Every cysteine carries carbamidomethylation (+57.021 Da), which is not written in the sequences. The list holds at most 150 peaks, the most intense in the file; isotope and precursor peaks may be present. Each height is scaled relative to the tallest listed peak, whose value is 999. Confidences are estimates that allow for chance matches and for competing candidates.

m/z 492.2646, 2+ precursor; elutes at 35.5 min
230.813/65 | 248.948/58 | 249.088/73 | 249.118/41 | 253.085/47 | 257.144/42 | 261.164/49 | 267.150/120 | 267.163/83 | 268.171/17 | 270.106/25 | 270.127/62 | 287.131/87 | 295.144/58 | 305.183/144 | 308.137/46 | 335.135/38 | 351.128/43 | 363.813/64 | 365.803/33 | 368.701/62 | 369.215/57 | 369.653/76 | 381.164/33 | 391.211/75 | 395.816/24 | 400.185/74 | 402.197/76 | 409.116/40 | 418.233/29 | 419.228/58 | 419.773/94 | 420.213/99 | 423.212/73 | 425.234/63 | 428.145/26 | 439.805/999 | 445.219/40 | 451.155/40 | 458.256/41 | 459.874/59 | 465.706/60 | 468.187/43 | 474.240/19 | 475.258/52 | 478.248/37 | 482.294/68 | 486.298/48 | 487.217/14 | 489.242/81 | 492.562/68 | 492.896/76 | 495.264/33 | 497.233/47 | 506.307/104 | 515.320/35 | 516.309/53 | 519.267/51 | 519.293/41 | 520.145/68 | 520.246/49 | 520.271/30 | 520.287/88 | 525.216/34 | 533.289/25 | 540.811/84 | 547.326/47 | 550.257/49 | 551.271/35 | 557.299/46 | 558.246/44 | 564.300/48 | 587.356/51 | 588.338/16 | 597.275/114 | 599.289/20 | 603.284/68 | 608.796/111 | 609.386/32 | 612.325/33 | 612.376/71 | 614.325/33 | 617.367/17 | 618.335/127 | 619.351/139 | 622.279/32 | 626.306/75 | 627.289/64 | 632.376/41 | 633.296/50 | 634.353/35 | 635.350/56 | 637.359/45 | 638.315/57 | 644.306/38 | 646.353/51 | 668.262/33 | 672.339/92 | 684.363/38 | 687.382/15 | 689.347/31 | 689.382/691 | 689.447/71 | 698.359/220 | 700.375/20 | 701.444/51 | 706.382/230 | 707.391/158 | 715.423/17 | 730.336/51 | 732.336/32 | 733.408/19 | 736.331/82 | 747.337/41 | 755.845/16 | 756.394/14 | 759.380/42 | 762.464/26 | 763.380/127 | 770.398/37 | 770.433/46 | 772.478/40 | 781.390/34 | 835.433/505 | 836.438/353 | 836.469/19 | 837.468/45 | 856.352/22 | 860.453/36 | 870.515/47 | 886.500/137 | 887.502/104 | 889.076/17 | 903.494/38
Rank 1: FFAVVDTGK
Estimated confidence: 99%
Runners-up: none in contention
Mods: none
Matched intensity: 14%
Cleavages seen: 5 of 8
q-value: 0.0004
Protein: TonB-dependent receptor (CCNA_00210, A0A0H3C4Q2)
Residues: 190-198
Organism: Caulobacter vibrioides
Precursor neutral mass: 982.515 Da
Residues whose order the peaks leave open: T7-K9
Labelled peaks: 267.150 = a2 | 295.144 = b2 | 305.183 = y3 | 402.197 = y4-H2O | 420.213 = y4 | 519.267 = y5 | 618.335 = y6 | 689.382 = y7

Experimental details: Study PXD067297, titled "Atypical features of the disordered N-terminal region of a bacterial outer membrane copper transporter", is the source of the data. The sample material stems from Caulobacter vibrioides NA1000. Experimental condition: strain: NA1000; medium: PYE. Enzyme used for proteolysis: trypsin. The experiment used timsTOF Pro as its mass spectrometer.